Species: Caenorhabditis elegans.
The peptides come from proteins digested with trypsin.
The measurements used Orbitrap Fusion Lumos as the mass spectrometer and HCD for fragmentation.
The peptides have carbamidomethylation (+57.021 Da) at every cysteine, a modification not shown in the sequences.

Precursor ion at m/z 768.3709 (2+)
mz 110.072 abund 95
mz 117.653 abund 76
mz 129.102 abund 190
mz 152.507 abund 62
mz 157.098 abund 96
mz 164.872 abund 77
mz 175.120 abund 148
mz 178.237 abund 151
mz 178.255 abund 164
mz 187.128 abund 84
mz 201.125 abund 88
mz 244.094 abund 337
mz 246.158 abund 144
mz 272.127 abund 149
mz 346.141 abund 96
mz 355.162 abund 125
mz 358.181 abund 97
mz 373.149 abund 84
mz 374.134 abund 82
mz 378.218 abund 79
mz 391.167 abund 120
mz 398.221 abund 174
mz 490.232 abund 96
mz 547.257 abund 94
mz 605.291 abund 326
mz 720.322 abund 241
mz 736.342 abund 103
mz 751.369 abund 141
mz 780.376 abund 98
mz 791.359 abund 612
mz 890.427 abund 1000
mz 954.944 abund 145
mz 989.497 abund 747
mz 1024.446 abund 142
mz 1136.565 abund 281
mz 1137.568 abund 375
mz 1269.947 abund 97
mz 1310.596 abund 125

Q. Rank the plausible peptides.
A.
  GVDQFVVADTEEAR (prob. 99%)

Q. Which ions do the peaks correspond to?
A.
- y8, 890.427
- y9, 989.497
- y7, 791.359
- y10 13C, 1137.568
- int(DQ), 244.094
- y5, 605.291
- y10, 1136.565
- y6, 720.322
- a2, 129.102
- b3, 272.127
- y1, 175.120
- y2, 246.158
- int(DQF), 391.167
- int(VDQF), 490.232
- b2, 157.098
- b5, 547.257

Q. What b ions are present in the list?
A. b2, b3 and b5.

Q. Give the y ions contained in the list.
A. y1, y2, y5, y6, y7, y8, y9 and y10.

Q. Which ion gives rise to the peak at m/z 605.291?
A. The peak at m/z 605.291 is assigned to y5, which represents the last 5 residues (TEEAR), charge 1+.